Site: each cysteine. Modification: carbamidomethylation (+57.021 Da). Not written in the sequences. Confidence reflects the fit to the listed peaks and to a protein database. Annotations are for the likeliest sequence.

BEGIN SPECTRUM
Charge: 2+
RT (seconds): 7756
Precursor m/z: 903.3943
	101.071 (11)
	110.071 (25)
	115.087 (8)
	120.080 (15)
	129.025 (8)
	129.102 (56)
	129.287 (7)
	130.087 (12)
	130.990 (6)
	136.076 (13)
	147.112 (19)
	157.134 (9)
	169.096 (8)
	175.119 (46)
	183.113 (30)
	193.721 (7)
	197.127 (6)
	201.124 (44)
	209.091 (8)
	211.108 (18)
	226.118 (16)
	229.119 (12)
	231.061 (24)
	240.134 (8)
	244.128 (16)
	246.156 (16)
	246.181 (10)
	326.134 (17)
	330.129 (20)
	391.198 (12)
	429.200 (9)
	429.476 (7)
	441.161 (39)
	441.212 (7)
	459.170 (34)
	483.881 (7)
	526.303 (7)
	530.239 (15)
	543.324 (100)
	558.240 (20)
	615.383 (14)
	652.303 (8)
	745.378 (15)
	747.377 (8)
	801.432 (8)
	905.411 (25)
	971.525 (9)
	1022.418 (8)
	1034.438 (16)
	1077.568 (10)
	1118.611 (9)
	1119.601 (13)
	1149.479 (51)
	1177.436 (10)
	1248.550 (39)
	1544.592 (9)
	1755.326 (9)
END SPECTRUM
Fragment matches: 175.12 (y1); 246.16 (y2); 543.32 (y5); 745.38 (y7); 905.41 (y8); 1149.48 (y10); 1248.55 (y11); 229.12 (b2); 459.17 (b4); 558.24 (b5); 526.30 (y5-NH3); 211.11 (b2-H2O); 326.13 (b3-H2O); 441.16 (b4-H2O); 201.12 (a2); 231.06 (int. DD); 330.13 (int. VDD); 429.20 (int. VDDV)
Interpretation: EVDDVVDECSDPSLAR
ID confidence: confident, 99%
Precursor error: -2.5 ppm; Share of listed intensity explained: 53%; Backbone bonds with an ion: 9 of 15; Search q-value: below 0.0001; Protein match: Squalene synthase HpnD (hpnD, A0ABR4R8L0); Species: Bordetella bronchiseptica; Neutral mass: 1804.774 Da

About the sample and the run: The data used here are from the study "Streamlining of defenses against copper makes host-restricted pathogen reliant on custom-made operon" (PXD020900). The sample was sourced from Bordetella bronchiseptica. The sample: material: cells; medium: Stainer-Scholte medium. Digest: trypsin. Spectra from Q Exactive.